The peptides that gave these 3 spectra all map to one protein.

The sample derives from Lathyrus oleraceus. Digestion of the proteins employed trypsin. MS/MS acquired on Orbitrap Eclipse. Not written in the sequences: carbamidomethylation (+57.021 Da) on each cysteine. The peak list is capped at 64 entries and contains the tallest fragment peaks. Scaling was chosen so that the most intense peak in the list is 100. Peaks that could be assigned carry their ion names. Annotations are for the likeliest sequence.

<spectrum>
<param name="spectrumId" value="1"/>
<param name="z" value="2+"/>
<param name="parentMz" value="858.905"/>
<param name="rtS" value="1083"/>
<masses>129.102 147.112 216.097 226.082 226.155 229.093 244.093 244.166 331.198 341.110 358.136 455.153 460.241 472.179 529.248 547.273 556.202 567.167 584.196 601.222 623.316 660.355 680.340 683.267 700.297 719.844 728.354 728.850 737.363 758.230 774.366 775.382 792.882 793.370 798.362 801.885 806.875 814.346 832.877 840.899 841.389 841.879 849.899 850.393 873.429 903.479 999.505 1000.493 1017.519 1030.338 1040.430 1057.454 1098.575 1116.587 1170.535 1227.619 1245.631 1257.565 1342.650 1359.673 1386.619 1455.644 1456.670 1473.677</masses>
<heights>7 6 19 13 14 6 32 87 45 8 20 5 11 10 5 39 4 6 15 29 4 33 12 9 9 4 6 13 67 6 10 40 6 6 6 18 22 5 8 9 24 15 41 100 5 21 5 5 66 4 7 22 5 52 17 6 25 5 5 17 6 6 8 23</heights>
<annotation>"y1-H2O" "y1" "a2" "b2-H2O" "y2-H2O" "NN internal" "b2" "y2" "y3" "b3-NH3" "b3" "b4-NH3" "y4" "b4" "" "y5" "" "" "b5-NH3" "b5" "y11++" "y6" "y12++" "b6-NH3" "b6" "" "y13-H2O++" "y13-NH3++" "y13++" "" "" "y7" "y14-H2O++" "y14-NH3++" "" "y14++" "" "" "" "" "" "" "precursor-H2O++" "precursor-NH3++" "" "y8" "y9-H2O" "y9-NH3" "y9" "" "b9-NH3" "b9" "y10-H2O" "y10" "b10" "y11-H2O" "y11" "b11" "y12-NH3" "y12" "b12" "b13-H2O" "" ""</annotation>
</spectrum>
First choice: NENNEVNKDISESPK
Confidence: high

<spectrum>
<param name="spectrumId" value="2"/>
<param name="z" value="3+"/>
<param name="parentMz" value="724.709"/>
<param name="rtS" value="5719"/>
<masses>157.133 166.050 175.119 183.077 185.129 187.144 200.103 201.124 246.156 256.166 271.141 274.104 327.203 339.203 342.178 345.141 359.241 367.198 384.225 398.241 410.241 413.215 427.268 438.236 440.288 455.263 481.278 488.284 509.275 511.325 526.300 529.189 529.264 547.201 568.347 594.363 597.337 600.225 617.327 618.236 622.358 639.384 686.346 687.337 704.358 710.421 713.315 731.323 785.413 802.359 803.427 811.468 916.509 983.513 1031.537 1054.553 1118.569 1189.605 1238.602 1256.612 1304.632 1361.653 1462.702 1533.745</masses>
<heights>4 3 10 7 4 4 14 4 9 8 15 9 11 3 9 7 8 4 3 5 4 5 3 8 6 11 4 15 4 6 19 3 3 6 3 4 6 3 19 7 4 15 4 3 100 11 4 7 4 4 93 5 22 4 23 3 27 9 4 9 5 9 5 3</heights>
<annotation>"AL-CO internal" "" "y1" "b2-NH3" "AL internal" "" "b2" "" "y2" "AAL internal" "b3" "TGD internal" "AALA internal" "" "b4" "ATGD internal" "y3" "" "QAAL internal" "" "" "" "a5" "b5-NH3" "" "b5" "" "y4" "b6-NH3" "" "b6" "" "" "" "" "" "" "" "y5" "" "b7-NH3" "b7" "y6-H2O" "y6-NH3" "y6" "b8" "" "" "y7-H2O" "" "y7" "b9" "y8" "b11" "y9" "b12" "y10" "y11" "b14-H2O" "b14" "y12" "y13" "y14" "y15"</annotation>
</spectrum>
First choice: AQAALALATGDASDIVSEELAR
Confidence: high

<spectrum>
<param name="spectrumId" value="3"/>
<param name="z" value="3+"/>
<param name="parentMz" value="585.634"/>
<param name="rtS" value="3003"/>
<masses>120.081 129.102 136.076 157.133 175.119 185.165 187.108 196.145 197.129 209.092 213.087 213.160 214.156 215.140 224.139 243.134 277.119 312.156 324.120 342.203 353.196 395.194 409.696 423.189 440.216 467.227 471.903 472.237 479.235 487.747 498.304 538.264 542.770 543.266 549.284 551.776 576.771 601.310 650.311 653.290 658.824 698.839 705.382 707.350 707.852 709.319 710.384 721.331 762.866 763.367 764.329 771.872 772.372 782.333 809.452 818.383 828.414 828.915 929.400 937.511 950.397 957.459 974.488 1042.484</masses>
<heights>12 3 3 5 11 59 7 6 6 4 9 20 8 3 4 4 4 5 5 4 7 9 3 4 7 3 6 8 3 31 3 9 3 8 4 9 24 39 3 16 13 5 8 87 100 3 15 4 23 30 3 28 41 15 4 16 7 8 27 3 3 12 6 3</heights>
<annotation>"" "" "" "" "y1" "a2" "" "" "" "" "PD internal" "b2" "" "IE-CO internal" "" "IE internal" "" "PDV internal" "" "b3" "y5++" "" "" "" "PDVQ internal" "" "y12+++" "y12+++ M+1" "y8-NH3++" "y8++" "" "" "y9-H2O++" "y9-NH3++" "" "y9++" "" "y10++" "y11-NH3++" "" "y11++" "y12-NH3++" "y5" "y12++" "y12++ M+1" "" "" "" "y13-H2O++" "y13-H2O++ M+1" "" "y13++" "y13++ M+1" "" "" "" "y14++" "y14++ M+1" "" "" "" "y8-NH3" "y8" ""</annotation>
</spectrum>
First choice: VIEPDVQPGDLCTRR
Confidence: high
Likely co-fragmented peptide: QLFEDAYER [z=2] - y3 467.227, y4 538.264, y5 653.290, y6 782.333, y7 929.400, y8 1042.484

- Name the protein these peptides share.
  SLH domain-containing protein (KIW84_012805, A0A9D5BIE7, Pisum sativum).

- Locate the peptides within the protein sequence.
  NENNEVNKDISESPK (413-427), VIEPDVQPGDLCTRR (476-490), AQAALALATGDASDIVSEELAR (651-672).

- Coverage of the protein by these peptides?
  Sequence coverage is 5% (52 of 983 residues).